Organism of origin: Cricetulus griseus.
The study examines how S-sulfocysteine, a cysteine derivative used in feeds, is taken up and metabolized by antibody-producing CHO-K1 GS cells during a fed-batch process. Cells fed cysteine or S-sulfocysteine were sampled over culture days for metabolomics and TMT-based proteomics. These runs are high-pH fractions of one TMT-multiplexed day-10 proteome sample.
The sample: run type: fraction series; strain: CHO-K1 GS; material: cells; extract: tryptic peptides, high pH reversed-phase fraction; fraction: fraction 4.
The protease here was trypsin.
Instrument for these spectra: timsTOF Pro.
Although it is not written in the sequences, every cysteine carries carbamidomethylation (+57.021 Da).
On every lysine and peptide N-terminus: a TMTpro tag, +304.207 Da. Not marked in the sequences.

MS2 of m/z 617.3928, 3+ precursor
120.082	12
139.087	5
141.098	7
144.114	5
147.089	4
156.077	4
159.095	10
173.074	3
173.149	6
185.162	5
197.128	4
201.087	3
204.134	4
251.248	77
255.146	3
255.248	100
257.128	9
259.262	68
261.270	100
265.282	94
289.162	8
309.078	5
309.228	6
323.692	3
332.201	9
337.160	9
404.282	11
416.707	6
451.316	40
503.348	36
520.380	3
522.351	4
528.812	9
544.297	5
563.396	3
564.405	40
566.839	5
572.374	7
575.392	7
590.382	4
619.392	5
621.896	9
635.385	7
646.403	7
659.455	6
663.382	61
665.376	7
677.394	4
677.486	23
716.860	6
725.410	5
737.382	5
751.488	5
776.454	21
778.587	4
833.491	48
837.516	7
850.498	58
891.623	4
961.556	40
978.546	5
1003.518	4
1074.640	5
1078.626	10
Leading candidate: VVCIGQIVLLK
Conf.: 0.90
Mods: only the fixed ones
Molecular formula: C73[13C]14H154N16[15N]4O20S
Theoretical neutral mass: 1849.1720 Da
Mass error: -8.3 ppm
Intensity explained: 30%
Order not fixed by the main ion series: none
Fragment ions: b1 404.282, y1 451.316, b2 503.348, y2 564.405, a3 635.385, b3 663.382, y3 677.486, b4 776.454, b5 833.491, b6 961.556, b7 1074.640